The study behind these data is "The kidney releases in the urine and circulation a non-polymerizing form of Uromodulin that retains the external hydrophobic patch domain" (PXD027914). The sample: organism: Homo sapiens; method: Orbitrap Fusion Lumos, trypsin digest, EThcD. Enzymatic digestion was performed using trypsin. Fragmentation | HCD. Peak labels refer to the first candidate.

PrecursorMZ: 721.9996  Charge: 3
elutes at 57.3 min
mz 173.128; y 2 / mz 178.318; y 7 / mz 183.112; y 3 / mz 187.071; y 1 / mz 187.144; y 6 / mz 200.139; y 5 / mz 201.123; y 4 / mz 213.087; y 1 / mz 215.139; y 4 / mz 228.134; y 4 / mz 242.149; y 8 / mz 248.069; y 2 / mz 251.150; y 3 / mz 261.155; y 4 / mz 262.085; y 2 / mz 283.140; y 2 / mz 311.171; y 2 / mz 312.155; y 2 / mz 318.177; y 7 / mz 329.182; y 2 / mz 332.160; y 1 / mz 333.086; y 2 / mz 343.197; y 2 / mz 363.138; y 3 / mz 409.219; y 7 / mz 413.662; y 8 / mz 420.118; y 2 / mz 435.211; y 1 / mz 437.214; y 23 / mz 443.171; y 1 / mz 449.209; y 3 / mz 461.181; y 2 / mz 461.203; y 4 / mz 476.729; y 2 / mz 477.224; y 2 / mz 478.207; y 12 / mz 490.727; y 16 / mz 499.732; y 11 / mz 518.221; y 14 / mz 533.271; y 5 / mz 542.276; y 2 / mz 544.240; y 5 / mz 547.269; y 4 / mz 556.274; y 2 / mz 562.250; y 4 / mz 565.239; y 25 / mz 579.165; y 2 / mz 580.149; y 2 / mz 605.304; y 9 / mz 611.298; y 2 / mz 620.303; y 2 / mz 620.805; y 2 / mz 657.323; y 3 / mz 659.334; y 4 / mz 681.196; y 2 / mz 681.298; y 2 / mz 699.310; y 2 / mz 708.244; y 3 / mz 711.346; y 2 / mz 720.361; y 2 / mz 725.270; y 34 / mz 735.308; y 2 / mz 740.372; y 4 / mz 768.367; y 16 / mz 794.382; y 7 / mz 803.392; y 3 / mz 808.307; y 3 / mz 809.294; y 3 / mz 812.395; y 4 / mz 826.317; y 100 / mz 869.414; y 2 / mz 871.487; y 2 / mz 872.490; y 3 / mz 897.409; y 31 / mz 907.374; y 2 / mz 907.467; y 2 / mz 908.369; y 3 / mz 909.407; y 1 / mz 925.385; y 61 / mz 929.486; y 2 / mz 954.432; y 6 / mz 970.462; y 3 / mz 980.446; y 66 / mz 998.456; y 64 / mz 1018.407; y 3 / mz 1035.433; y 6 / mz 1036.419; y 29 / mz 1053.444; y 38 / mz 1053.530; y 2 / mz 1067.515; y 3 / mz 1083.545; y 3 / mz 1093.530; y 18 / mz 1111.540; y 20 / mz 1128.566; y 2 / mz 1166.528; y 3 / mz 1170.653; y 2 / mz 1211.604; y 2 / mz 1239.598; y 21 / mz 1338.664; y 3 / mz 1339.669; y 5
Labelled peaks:
261.155 → y2 +NK
318.177 → y3 +G
478.207 → y4 +C(+57.02)
565.239 → y5 +S
725.270 → y6 +C(+57.02)
363.138 → y6(2+)
826.317 → y7 +T
413.662 → y7(2+)
925.385 → y8 +V
1053.444 → y9 +Q
1166.528 → y10 +I
187.071 → b2 +AD
437.214 → b4 +IH
605.304 → b6 +PA
768.367 → b7 +Y
897.409 → b8 +E
449.209 → b8(2+)
998.456 → b9 +T
499.732 → b9(2+)
1111.540 → b10 +I
556.274 → b10(2+)
1239.598 → b11 +Q
620.303 → b11(2+)
1338.664 → b12 +V
720.361 → b13(2+) +T
461.181 → y4-NH3
708.244 → y6-NH3
808.307 → y7-H2O
809.294 → y7-NH3
907.374 → y8-H2O
1035.433 → y9-H2O
1036.419 → y9-NH3
518.221 → y9-H2O(2+)
980.446 → b9-H2O
490.727 → b9-H2O(2+)
1093.530 → b10-H2O
547.269 → b10-H2O(2+)
611.298 → b11-H2O(2+)
409.219 → a4
740.372 → a7
869.414 → a8
970.462 → a9
1083.545 → a10
1211.604 → a11
173.128 → internal VT-CO
183.112 → internal VT-H2O
187.144 → internal TI-CO
200.139 → internal QV-CO
201.123 → internal VT
215.139 → internal TI
228.134 → internal QV
242.149 → internal IQ
248.069 → internal C(+57.02)S
251.150 → internal IH
262.085 → internal TC(+57.02)
311.171 → internal QVT-H2O
329.182 → internal QVT
332.160 → internal PAY
343.197 → internal TIQ
461.203 → internal PAYE
562.250 → internal PAYET
620.805 → b11(2+)+i
1339.669 → b12+i
Plausible peptides: {"ADIHPAYETIQVTC(+57.02)SC(+57.02)GNK": 0.99}
Calculated mass: 2162.9725 Da; Mass error: +2.1 ppm; Share of listed intensity explained: 89%; Backbone bonds with an ion: 14 of 18; Stretches of unproven order: A1-D2, I3-H4, P5-A6, N18-K19